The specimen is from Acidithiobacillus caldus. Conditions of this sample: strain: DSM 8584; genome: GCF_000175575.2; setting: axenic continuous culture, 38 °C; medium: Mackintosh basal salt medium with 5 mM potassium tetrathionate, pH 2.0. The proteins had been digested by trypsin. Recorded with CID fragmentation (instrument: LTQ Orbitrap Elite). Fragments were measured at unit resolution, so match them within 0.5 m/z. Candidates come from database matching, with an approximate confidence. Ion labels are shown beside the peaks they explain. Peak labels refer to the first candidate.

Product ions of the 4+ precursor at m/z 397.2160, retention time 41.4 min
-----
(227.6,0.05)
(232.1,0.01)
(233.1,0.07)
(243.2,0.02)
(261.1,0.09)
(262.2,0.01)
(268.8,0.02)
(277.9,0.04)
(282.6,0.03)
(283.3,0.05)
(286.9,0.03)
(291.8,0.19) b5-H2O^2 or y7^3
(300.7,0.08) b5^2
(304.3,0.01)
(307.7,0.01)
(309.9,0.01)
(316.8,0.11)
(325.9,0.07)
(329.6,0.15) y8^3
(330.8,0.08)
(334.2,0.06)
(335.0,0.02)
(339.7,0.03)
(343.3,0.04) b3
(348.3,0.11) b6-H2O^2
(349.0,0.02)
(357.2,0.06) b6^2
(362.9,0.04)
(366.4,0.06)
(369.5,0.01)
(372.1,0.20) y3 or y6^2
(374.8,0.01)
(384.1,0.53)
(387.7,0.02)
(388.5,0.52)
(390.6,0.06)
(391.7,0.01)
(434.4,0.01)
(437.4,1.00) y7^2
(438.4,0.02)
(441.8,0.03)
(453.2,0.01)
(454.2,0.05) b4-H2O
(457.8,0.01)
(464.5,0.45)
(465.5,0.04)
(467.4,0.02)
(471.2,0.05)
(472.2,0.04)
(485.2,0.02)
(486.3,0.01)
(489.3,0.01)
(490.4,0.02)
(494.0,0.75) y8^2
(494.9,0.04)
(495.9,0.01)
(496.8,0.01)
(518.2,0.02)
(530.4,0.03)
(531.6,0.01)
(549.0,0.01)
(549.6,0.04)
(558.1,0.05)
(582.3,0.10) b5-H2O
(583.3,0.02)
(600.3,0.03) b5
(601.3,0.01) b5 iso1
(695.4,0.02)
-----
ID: ERGEQLMQELKPK
Conf.: secure, 99%
PTMs: none | Mass error: +3.5 ppm | Matched intensity: 47% | Cleavages seen: 3 of 12 | Protein's organism: Acidithiobacillus caldus | Measured neutral mass: 1584.835 Da | Residues the ladder does not order: E1-G3, E4-Q5, M7-K13